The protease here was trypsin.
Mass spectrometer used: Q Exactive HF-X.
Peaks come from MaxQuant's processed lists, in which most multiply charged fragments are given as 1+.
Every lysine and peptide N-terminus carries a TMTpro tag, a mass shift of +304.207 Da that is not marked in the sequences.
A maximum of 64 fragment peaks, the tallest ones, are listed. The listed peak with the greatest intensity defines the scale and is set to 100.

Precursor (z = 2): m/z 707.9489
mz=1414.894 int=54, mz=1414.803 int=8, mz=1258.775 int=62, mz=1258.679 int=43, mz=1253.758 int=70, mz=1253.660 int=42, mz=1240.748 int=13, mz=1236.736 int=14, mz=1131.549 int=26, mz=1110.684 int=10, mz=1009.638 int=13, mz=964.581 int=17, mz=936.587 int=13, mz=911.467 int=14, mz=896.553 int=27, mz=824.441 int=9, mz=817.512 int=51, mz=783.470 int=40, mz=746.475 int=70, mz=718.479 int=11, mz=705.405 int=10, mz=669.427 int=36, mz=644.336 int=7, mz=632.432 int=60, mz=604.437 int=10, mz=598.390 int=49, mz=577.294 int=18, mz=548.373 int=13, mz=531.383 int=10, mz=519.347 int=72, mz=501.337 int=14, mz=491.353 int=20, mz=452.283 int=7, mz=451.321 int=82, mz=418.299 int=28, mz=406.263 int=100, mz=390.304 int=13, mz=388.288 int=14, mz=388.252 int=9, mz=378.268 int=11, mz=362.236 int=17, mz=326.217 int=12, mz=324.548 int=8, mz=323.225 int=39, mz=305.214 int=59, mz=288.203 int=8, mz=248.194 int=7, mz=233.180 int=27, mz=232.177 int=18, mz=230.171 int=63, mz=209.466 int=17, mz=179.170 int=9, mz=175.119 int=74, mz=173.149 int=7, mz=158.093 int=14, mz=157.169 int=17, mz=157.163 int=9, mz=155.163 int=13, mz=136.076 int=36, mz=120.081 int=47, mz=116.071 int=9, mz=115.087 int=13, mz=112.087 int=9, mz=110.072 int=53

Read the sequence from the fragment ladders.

The 2+ precursor ion, m/z 707.9489, has neutral mass 1413.883 Da.

y ions, from the C-terminus, starting at water plus a proton (19.018):
y1 451.321: +432.303 = K(+304.21)
y2 598.390: +147.069 = F
y3 669.427: +71.037 = A
y4 783.470: +114.043 = N
y5 896.553: +113.083 = L/I
y6 1009.638: +113.085 = L/I
The whole peptide (MH+) lies 405.25 above the last y ion, matching T with the terminal +304.21

b ladder as read from the N-terminus, with a proton (1.007) as the base:
b1 406.263: +405.256 = T with the terminal +304.21
b2 519.347: +113.084 = L/I
b3 632.432: +113.085 = L/I
b4 746.475: +114.043 = N
b5 817.512: +71.037 = A
b6 964.581: +147.069 = F
MH+ less water exceeds the last b ion by 432.30, corresponding to K(+304.21)

The matched peptide is TILNAFK, calculated mass 1413.884 Da. The ladders do not distinguish L from I.

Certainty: high
Explained peaks:
120.08,Imm-F
305.21,cleaved tag
378.27,a1
406.26,b1
451.32,y1
491.35,a2
501.34,b2-H2O
519.35,b2
598.39,y2
604.44,a3
632.43,b3
669.43,y3
718.48,a4
746.48,b4
783.47,y4
817.51,b5
896.55,y5
936.59,a6
964.58,b6
1009.64,y6
1414.89,parent